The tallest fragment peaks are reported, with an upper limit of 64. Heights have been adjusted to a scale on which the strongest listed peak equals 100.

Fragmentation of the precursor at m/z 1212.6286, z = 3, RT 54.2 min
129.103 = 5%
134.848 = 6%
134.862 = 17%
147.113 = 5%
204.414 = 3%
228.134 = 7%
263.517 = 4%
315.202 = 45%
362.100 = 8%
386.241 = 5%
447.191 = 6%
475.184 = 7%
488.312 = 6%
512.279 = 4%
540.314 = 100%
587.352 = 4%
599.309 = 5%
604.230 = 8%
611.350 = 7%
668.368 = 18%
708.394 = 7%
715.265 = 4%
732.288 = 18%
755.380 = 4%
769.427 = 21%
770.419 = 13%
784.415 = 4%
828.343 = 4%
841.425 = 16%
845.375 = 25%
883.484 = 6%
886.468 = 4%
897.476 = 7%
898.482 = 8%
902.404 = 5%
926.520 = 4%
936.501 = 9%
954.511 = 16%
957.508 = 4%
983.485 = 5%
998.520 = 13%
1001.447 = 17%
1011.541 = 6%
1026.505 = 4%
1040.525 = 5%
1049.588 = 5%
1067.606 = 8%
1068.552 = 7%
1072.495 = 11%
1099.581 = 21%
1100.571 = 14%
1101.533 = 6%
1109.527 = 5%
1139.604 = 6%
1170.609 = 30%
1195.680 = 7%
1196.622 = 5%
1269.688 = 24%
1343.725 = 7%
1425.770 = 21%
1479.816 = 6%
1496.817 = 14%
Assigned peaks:
- y1 +K, 147.113
- y3 +PA, 315.202
- y4 +A, 386.241
- y6 +PG, 540.314
- y7 +A, 611.350
- y8 +G, 668.368
- y9 +T, 769.427
- y10 +Q, 897.476
- y11 +T, 998.520
- y12 +T, 1099.581
- y13 +A, 1170.609
- y14 +V, 1269.688
- y16 +GV, 1425.770
- y17 +A, 1496.817
- y22++, 1011.541
- b3 +MDD, 362.100
- b4 +I, 475.184
- b5 +E, 604.230
- b6 +Q, 732.288
- b7 +I, 845.375
- b8 +G, 902.404
- b9 +V, 1001.447
- b10 +A, 1072.495
- y1-H2O, 129.103
- b6-NH3, 715.265
- b7-NH3, 828.343
- a4, 447.191
- int QV, 228.134
- y10 isotope, 898.482
Candidate: MDDIEQIGVASVDQLLQGQVAGVVATTQTGAPGAPAK (prob. 99%)
Molecular formula: C155H259N43O55S
Precursor mass error: +3.5 ppm
Share of listed intensity explained: 68%
Bond coverage: 23 of 36
Taxon: Cellulophaga lytica
Stretches of unproven order: M1-D3, S11-L15, L16-V20, G22-V23, P32-G33, P35-A36

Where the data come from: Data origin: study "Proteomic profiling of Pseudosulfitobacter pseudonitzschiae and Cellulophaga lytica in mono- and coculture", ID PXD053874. Species listed for the study: Cellulophaga lytica and Pseudosulfitobacter pseudonitzschiae. Conditions of this sample: material: cells from agar colonies; medium: RMAR agar (1.2% agar). The protease here was trypsin. Note that the data were acquired on Orbitrap Exploris 480 with HCD fragmentation.